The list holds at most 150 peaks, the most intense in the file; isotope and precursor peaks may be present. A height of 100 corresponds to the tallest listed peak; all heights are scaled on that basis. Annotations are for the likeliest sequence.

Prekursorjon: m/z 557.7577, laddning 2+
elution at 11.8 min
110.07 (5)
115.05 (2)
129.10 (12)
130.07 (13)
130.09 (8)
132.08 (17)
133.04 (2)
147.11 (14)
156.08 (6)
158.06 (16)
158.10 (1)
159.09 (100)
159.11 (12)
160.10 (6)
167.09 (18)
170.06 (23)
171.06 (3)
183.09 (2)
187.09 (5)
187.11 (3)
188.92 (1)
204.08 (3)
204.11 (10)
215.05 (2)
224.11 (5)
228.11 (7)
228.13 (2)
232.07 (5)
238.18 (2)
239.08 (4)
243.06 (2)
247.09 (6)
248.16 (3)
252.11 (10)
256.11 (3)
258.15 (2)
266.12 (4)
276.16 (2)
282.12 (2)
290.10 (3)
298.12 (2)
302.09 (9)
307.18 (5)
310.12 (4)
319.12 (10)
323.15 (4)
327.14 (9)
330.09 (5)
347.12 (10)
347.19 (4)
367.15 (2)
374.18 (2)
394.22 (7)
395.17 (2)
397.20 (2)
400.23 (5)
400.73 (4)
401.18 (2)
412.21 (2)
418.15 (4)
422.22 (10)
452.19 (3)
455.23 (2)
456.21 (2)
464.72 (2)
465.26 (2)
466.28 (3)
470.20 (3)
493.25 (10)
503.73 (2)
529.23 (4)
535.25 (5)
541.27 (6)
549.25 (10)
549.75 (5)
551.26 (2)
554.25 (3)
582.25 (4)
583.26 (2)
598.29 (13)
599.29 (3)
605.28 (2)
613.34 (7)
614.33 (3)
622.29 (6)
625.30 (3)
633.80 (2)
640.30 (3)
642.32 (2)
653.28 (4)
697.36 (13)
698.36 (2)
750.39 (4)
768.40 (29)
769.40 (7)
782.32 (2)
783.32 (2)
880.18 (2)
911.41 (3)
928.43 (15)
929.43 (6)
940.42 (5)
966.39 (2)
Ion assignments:
ion	m/z
y1 +K	147.11
y2 +E	276.16
y3 +A	347.19
y4 +H[Carbamidomethyl]	541.27
y5 +G	598.29
y6 +V	697.36
y7 +A	768.40
y8 +C[Carbamidomethyl]	928.43
y8^2	464.72
b2 +WC[Carbamidomethyl]	347.12
b3 +A	418.15
y1-18	129.10
y1-17	130.09
y2-18	258.15
y7-18	750.39
y8-17	911.41
y8-17^2	456.21
a2	319.12
parent-17^2	549.25
C[Carbamidomethyl]A-28 internal	204.08
GH[Carbamidomethyl]-28 internal	224.11
AVG internal	228.13
C[Carbamidomethyl]A internal	232.07
GH[Carbamidomethyl] internal	252.11
H[Carbamidomethyl]A internal	266.12
GH[Carbamidomethyl]A internal	323.15
AVGH[Carbamidomethyl] internal	422.22
GH[Carbamidomethyl]AE internal	452.19
imm. H	110.07
imm. C(cam)	133.04
imm. W	159.09
imm. W 13C	160.10
parent-17^2 13C	549.75
y5 13C	599.29
y6 13C	698.36
y8 13C	929.43
Candidates:
1. WC[Carbamidomethyl]AVGH[Carbamidomethyl]AEK (prob. 90%)
Modifications: carbamidomethylation on C2 and carbamidomethylation on H6; Precursor error: -1.5 ppm; Explained intensity: 52%; Backbone bonds with an ion: 8 of 8; Residues whose order the peaks leave open: none

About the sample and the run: Sampled organism(s): Salmo salar. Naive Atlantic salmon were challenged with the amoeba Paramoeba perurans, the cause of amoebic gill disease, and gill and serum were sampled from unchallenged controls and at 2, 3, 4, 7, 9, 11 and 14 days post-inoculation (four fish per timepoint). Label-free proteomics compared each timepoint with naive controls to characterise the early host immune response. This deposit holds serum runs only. The sample: material: blood serum. Proteolysis: trypsin. The peptide ions were fragmented by HCD; the mass spectrometer was Q Exactive.